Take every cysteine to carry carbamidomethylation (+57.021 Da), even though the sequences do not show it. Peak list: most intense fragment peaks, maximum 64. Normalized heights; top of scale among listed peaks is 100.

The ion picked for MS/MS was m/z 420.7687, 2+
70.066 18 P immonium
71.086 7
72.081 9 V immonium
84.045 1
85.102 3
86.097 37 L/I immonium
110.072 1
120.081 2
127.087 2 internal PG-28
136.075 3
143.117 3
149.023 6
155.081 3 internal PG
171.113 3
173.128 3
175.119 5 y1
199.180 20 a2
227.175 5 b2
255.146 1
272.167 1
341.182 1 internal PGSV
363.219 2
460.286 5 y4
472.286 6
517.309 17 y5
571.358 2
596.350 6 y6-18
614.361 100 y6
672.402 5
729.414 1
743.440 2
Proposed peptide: ILPGSVVR [98%]
Error: -0.0 ppm; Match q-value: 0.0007; Source protein: Recombination-associated protein RdgC (rdgC, Q9HYX7); Protein positions: 74-81; Species: Pseudomonas aeruginosa; Precursor neutral mass: 839.523 Da

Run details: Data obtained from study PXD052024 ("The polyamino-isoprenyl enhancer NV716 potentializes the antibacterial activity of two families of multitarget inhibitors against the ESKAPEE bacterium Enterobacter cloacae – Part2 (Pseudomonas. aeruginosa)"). In terms of species, the sample is from Pseudomonas aeruginosa BWHPSA046. Recorded for this sample: strain: PAO1; material: total cell lysate; extract: streptavidin enrichment of desthiobiotin-clicked proteins. Proteins were subjected to digestion with trypsin. Analysis was carried out on Q Exactive Plus. The peak lists were processed by MaxQuant, which moves fragments of known charge to their 1+ m/z.